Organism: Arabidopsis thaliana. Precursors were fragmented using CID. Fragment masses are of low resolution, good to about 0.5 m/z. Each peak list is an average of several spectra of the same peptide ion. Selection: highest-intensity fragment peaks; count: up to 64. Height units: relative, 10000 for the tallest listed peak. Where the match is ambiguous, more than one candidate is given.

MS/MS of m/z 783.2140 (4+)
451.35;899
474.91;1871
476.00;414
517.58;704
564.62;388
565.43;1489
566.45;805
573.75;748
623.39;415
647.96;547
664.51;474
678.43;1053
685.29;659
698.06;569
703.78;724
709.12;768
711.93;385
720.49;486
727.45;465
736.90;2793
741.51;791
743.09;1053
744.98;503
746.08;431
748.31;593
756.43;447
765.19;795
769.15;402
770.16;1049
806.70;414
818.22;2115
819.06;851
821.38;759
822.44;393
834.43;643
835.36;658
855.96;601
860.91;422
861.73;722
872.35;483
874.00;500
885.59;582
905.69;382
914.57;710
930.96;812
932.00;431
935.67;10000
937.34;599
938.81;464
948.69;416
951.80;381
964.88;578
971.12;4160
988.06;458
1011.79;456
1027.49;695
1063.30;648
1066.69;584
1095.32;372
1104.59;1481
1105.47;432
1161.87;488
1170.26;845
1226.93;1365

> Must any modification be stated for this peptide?
Yes, the peptide has an iTRAQ 8-plex tag on the N-terminus and an iTRAQ 8-plex tag on K23.

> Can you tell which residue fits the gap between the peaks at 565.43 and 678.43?
A difference of 113.00 is observed; it matches leucine or isoleucine (L/I), residue mass 113.08.

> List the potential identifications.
{"(+304.21)-QRPLLIVAEDVESDALATLILNK(+304.21)": "confident, 99%"}

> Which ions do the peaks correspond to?
935.67 → b14^2
971.12 → b15^2
565.43 → y2
1104.59 → b18-H2O^2
1226.93 → b20^2
678.43 → y3
770.16 → b11^2
451.35 → y1
1170.26 → b19^2
1063.30 → b17^2

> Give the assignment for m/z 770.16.
Peak m/z 770.16 -> b11^2: the first 11 residues (QRPLLIVAEDV), charge 2+.